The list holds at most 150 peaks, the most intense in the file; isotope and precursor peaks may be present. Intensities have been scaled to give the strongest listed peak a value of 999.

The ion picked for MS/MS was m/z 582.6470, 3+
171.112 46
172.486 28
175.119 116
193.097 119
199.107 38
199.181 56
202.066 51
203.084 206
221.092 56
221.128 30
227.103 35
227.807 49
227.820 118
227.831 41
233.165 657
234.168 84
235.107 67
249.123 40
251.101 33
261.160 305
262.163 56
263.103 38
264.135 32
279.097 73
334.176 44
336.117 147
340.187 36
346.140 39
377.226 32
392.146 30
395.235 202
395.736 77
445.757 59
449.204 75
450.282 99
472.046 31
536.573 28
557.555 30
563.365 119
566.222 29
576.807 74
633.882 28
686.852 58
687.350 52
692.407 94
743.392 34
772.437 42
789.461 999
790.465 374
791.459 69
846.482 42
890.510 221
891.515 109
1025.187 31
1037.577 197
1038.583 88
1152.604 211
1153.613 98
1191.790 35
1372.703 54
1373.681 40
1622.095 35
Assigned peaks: 175.119 (y(1)), 450.282 (y(3)), 563.365 (y(4)), 692.407 (y(5)), 789.461 (y(6)), 395.235 (y(6) 2+), 890.510 (y(7)), 445.757 (y(7) 2+), 1037.577 (y(8)), 1152.604 (y(9)), 576.807 (y(9) 2+), 686.852 (y(11) 2+), 743.392 (y(12) 2+), 261.160 (b(2)), 772.437 (y(6)-NH3), 233.165 (a(2)), 171.112 (internal-LG), 193.097 (internal-GY-CO), 199.107 (internal-TP), 221.092 (internal-GY), 221.128 (internal-FT-CO), 227.103 (internal-PE), 235.107 (internal-DF-CO), 249.123 (internal-FT), 251.101 (internal-YD-CO), 263.103 (internal-DF), 279.097 (internal-YD), 334.176 (internal-LGY), 336.117 (internal-GYD), 340.187 (internal-PEI), 449.204 (internal-LGYD), 234.168 (a(2) isotope), 262.163 (b(2) isotope), 395.736 (y(6) 2+ isotope), 687.350 (y(11) 2+ isotope), 790.465 (y(6) isotope), 891.515 (y(7) isotope), 1038.583 (y(8) isotope), 1153.613 (y(9) isotope)
First choice: FLLGYDFTPEIFKR
Confidence: 0.99
Modified residues: none
Formula: C86H124N18O21
Precursor mass error: +0.2 ppm
Share of listed intensity explained: 82%
Cleavages seen: 10 of 13
Source protein: Porin family protein (LZC39_16235, A0AAW5EE74)
Location: 25-38
Taxon: Campylobacter jejuni
Measured neutral mass: 1744.919 Da

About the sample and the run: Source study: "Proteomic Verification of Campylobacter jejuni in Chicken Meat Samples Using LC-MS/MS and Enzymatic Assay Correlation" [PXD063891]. Source organism: Campylobacter jejuni. The protease used was trypsin. The experiment used Orbitrap Exploris 240 as its mass spectrometer.